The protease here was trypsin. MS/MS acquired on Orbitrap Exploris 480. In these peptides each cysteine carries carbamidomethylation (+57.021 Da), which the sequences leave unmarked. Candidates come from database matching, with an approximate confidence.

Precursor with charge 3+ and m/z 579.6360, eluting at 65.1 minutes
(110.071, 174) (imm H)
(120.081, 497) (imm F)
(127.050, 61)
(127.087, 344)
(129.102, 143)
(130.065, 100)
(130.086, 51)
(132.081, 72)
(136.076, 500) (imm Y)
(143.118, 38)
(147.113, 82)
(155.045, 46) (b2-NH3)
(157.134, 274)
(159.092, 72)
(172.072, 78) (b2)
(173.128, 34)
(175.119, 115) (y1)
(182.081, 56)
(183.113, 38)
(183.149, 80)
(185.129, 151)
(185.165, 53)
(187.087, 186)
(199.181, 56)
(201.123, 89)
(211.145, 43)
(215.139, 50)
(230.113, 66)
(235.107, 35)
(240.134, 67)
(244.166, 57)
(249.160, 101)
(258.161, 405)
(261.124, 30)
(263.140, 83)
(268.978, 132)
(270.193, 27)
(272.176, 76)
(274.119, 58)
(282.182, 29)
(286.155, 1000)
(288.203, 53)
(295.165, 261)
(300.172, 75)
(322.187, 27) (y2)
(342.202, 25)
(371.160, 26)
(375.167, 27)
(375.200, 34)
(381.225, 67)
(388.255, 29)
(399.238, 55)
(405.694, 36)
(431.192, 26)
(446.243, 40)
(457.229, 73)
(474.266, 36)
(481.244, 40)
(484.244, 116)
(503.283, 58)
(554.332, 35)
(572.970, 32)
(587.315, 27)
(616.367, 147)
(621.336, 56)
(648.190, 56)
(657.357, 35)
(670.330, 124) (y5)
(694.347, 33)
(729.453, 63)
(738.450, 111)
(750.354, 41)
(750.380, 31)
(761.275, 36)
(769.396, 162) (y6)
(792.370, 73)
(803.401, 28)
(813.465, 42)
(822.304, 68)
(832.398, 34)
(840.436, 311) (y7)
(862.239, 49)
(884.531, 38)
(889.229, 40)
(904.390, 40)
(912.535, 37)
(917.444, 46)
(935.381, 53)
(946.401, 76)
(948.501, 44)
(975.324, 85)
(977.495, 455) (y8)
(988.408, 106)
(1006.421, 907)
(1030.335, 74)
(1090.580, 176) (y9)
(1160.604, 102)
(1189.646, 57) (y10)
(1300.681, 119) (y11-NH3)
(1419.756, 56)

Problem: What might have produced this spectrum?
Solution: GNFTQVIHAVNYAFR (0.99)

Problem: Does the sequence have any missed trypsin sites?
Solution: The peptide contains none.

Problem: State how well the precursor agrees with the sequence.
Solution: The computed m/z is 579.6338; the error is therefore +3.9 ppm.